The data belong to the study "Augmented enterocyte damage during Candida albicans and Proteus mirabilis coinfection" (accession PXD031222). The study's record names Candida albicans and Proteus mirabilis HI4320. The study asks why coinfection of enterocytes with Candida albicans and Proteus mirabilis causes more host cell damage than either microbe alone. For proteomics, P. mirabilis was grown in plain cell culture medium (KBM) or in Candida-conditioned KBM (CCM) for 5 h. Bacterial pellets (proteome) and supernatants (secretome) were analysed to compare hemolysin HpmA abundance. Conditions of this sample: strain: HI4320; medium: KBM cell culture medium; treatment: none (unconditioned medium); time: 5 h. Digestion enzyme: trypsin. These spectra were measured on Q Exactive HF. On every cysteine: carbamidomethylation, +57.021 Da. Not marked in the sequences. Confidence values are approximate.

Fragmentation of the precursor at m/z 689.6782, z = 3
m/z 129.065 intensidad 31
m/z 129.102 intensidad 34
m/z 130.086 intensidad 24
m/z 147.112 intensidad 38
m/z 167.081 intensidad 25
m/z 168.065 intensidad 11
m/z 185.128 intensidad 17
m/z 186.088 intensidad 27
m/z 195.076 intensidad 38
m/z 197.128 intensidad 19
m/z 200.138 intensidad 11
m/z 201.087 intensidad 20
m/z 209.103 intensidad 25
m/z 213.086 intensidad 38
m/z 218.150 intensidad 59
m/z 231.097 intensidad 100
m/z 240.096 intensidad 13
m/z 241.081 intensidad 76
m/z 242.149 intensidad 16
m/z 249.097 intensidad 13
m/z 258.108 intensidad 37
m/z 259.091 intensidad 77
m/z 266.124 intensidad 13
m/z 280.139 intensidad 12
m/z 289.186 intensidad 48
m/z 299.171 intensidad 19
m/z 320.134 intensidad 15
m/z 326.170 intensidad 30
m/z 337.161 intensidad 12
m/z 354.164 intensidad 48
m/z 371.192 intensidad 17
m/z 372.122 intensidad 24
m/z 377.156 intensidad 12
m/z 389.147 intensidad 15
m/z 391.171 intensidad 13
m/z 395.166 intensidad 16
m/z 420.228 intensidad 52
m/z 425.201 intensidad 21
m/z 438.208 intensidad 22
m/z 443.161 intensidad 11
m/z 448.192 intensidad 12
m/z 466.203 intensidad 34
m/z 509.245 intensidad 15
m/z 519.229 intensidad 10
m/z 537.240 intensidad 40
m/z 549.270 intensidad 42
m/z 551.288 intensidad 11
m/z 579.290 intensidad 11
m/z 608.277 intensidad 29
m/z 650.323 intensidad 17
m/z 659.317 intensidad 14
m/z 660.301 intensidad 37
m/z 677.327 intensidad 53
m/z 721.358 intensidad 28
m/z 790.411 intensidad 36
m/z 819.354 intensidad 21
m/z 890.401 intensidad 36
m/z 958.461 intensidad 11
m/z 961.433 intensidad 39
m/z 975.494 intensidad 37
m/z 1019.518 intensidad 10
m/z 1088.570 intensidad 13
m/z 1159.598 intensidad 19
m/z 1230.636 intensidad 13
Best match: EEIAEQHAALGQIQEMAAK
Certainty: confident, 99%
Could also be: none
Modified residues: none
Calculated monoisotopic mass: 2066.0103 Da
Matched intensity: 73%
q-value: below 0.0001
Protein: Formate acetyltransferase (pflB, B4EV98)
Position in protein: 222-240
Protein's organism: Proteus mirabilis
Precursor neutral mass: 2066.013 Da
Order taken from the database: I3-H7, G11-Q12
Fragment annotation: 231.10 a2; 259.09 b2; 241.08 b2-H2O; 218.15 y2; 677.33 y6; 420.23 y4; 354.16 b3-H2O; 289.19 y3; 549.27 y5; 961.43 b9-H2O; 147.11 y1; 660.30 y6-NH3; 258.11 internal EQ; 975.49 y9; 790.41 y7; 890.40 b8-H2O; 129.10 y1-H2O; 466.20 internal AEQH; 186.09 internal GQ; 209.10 internal HA; 130.09 y1-NH3; 425.20 b4-H2O; 819.35 b7-H2O; 201.09 internal AE; 299.17 internal LGQ; 1159.60 y11; 185.13 internal IA; 371.19 internal IQE; 395.17 internal EQH; 242.15 internal QI; 389.15 internal QEM; 659.32 y6-H2O; 240.10 internal EQ-H2O; 1088.57 y10; 266.12 internal QH; 1230.64 y12; 280.14 internal HAA; 337.16 internal QHA; 377.16 internal EQH-H2O; 958.46 y9-NH3; 200.14 y2-H2O